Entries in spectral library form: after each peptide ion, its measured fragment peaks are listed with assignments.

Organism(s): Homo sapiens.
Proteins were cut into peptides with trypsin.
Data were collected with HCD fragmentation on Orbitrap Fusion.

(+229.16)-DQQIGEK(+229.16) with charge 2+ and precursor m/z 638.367
"272.171","1000"
"230.169","927" cleaved tag
"1121.610","695"
"601.312","673" b3
"562.337","626" y3
"1120.607","533"
"345.196","510" b1
"1117.602","457"
"376.275","374" y1
"473.253","302" b2
"675.422","280" y4
"714.397","278" b4
"1004.464","246"
"573.317","240" a3
"175.118","218"
"900.453","199" b6
"931.539","186" y6
"629.859","180" precursor-NH3++
"1046.567","168"
"918.470","143"
"445.257","139" a2
"686.403","134" a4
"490.281","128"
"273.212","128"
"1103.586","126"
"803.480","125" y5
"771.421","117" b5
"255.144","116"
"914.512","104" y6-NH3
"505.317","99" y2
"173.149","98"
"226.259","97"
"1100.578","97"
"186.152","94"
"630.351","88"
"786.456","87" y5-NH3
"629.357","85" precursor-H2O++
"872.464","81" a6
"188.159","69"
"175.156","67"
"362.221","65"
"818.391","60"
"790.403","56"
"226.289","51"
"248.179","49"
"272.208","48"
"229.167","45"
"889.438","38"
"913.528","37" y6-H2O
"247.198","34"
"685.407","33"
"404.229","33"
"759.391","30"
"757.388","29"
"561.331","27"
"159.133","27"
"616.208","26"
"632.313","25"
"476.116","25"
Reliability: 0.99

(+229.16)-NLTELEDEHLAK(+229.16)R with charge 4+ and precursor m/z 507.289
"230.170","1000" cleaved tag
"376.275","679"
"136.075","589"
"248.180","537"
"673.370","402"
"344.213","309" b1
"120.080","258"
"175.119","256" y1
"457.296","205" b2
"359.208","195"
"687.382","180" b4
"463.308","176"
"226.261","158"
"491.803","152" y6++
"613.840","147" y8++
"479.289","145"
"549.317","142" y7++
"559.330","135"
"558.350","118" b3
"365.241","113"
"679.332","105"
"670.384","103" y9++
"433.297","101"
"367.230","100"
"227.103","98"
"505.323","93"
"427.286","91" y5++
"273.214","87"
"345.200","86"
"429.302","82" a2
"490.319","81"
"477.324","80"
"514.324","79"
"540.334","77" b3-H2O
"604.835","74" y8-H2O++
"522.820","73"
"173.149","71"
"175.156","67"
"899.472","67"
"482.261","66"
"199.108","66"
"158.092","65" y1-NH3
"643.388","65"
"197.128","63"
"659.402","63"
"487.309","62"
"504.336","61"
"548.335","58"
"343.255","57"
"701.386","56"
"772.459","56"
"458.288","56"
"688.399","56"
"133.042","55"
"270.672","55"
"612.360","55"
"447.314","53"
"586.389","53" y3-NH3
"257.172","52"
"645.375","50"
"213.086","49"
"215.141","49"
"779.407","49"
"498.267","49"
Reliability: 0.99

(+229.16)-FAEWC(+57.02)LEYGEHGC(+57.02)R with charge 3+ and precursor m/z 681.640
"230.170","1000" cleaved tag
"577.316","863" b3
"376.276","735"
"650.903","657"
"159.091","558" W immonium
"136.075","435" Y immonium
"133.043","432" C(cam) immonium
"175.119","427" y1
"226.118","406"
"590.406","399"
"878.354","384" y7
"489.359","354"
"317.201","337"
"763.395","332" b4
"416.272","323"
"309.119","320"
"715.292","312" y6
"923.427","307" b5
"529.229","304" y4
"1007.398","275" y8
"885.538","274"
"737.474","228"
"601.294","216"
"838.530","215"
"120.081","212" F immonium
"248.180","198"
"448.277","194" b2
"832.414","194"
"392.170","193" y3
"669.332","177"
"388.276","177"
"1120.489","170" y9
"226.271","166"
"703.361","150"
"265.118","143" y4++
"390.200","142"
"735.405","138" a4
"895.429","133" a5
"337.117","131"
"309.165","131"
"687.440","129"
"1144.677","127"
"549.322","123" a3
"672.415","121"
"1008.384","118"
"897.436","116"
"906.404","100"
"1143.681","99"
"246.125","96"
"430.288","95"
"490.370","93"
"463.304","92"
"158.093","92" y1-NH3
"558.364","92"
"173.149","89"
"794.354","87"
"1036.508","87" b6
"417.249","87"
"466.159","85"
"989.388","85" y8-H2O
"335.166","84"
"742.459","84"
"1204.659","84"
"617.383","83"
Reliability: 0.99